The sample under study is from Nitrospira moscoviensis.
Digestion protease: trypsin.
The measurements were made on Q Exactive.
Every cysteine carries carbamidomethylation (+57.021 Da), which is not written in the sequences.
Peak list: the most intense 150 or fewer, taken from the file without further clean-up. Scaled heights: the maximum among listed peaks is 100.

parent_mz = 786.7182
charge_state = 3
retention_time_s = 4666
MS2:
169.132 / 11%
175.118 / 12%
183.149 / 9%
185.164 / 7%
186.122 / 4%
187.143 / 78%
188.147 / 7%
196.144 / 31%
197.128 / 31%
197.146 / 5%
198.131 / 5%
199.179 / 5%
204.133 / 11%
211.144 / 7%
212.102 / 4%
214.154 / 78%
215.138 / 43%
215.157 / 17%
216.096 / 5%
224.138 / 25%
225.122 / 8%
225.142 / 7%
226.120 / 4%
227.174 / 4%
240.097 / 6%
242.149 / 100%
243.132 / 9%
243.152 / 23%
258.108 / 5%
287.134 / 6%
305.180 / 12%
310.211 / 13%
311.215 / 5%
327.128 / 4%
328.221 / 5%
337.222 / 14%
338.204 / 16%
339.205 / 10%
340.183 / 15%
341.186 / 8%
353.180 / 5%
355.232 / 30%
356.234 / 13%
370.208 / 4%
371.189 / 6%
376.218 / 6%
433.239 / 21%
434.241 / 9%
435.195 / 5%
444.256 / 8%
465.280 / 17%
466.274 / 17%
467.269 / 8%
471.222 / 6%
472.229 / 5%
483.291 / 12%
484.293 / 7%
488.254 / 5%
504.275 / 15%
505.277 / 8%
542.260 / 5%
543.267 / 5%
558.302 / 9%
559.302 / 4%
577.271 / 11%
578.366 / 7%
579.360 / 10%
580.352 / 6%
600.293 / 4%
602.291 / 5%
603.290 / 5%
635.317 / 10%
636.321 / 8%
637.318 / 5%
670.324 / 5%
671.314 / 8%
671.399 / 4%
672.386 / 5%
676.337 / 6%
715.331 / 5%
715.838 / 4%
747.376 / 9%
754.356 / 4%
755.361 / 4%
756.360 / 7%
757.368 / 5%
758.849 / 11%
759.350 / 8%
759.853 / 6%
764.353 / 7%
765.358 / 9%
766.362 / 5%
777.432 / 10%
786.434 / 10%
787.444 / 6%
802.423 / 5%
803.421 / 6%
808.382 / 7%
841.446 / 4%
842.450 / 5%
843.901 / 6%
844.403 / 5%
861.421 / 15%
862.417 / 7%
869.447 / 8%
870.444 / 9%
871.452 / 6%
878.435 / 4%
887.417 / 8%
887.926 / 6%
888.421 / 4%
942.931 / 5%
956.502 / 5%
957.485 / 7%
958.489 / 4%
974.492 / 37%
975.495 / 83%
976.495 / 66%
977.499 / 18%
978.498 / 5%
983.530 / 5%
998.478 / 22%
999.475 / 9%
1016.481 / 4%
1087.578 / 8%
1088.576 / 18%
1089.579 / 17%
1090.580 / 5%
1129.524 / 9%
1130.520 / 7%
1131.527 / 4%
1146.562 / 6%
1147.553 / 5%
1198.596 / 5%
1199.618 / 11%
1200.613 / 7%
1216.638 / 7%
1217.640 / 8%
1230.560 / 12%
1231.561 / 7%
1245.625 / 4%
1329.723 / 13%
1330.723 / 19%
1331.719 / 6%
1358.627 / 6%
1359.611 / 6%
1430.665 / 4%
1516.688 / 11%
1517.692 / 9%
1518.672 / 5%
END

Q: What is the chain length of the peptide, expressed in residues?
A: Peptide length = 22 residues.

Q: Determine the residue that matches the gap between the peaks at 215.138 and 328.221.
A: The spacing comes out at 113.083. That corresponds to leucine or isoleucine (L/I), residue mass 113.084.

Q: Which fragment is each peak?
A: a2 at 187.143 | b2 at 215.138 | b2-H2O at 197.128 | y9 at 998.478 | y8 at 861.421 | b3-H2O at 310.211 | y11 at 1230.560 | y1 at 175.118 | y14 at 1516.688 | y5 at 577.271 | y14 2+ at 758.849 | y7 at 747.376 | y14 M+1 at 1517.692 | y10 at 1129.524 | y9 M+1 at 999.475 | y14 2+ M+1 at 759.350 | y17 2+ at 887.417 | y11 M+1 at 1231.561 | a2 M+1 at 188.147 | y15 2+ at 808.382 | y10 M+1 at 1130.520 | y17 2+ M+1 at 887.926 | y14 2+ M+2 at 759.853 | y6 at 676.337 | y12 at 1358.627 | y2-NH3 at 287.134 | internal LEQ at 371.189 | y16 2+ at 843.901 | b2-H2O M+1 at 198.131 | y18-NH3 2+ at 942.931 | b3 at 328.221 | b3-H2O M+1 at 311.215 | y13 2+ at 715.331 | b8 at 842.450 | internal LEQ-H2O at 353.180 | y16 2+ M+1 at 844.403 | y3 at 435.195 | y13 2+ M+1 at 715.838 | y17 2+ M+2 at 888.421 | y10 M+2 at 1131.527

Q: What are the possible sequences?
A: TILEQSAVSAQTMHNAVAAMER [99%]
Likely also present: QIIQLPLEMAGATGK, charge 2, m/z 785.43; its peaks: y2 at 204.133 | b2 at 242.149 | y3 at 305.180 | b3 at 355.232 | y4 at 376.218 | y5 at 433.239 | b4 at 483.291 | y6 at 504.275 | y7 at 635.317 | y8 at 764.353 | y10 at 974.492 | y11 at 1087.578